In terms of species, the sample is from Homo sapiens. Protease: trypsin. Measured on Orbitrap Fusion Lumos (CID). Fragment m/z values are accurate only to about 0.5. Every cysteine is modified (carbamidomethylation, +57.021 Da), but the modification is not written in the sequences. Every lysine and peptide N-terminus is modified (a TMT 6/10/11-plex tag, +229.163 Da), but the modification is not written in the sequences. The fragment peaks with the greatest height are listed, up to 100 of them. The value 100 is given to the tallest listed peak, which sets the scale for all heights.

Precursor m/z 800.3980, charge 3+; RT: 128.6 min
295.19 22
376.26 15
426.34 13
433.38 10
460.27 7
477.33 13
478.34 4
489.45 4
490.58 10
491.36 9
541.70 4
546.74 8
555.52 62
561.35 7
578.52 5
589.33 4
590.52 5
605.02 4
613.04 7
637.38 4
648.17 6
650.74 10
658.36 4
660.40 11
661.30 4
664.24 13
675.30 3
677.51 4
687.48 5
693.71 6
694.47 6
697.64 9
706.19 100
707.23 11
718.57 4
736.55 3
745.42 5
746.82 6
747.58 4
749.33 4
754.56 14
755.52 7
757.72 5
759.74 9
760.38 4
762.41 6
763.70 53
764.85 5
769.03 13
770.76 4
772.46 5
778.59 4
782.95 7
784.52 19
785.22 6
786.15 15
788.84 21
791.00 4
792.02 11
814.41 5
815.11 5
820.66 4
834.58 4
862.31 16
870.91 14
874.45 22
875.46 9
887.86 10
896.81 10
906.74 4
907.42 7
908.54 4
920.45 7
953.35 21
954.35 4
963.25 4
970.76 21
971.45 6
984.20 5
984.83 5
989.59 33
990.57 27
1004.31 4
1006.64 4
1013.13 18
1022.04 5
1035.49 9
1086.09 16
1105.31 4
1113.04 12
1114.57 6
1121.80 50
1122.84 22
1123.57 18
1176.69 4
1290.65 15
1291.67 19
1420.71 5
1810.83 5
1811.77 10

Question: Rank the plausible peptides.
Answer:
1. TETVVDDWDEEFDRGK [secure, 99%]

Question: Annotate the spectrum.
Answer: 295.19 y3++, 376.26 y1+, 426.34 y5++, 433.38 y2+, 460.27 b2+, 555.52 y7++, 561.35 b3+, 589.33 y3+, 613.04 y8++, 660.40 b4+, 661.30 b4+ 13C, 687.48 y4-NH3+, 706.19 y9++, 754.56 y10-H2O++, 763.70 y10++, 874.45 b6+, 875.46 b6+ 13C, 896.81 b13-H2O++, 970.76 y14++, 971.45 b7-H2O+, 984.20 b14++, 989.59 b7+, 1290.65 b9+, 1810.83 b13+

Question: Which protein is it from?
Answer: Ubiquitin carboxyl-terminal hydrolase 36 (USP36, Q9P275), residues 1065 to 1080.

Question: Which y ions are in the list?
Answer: y1, y2, y3, y5, y7, y8, y9, y10 and y14.

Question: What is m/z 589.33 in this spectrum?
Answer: m/z 589.33, ion y3+, the last 3 residues (RGK), charge 1+.

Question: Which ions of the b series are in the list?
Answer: b2, b3, b4, b6, b7, b9, b13 and b14.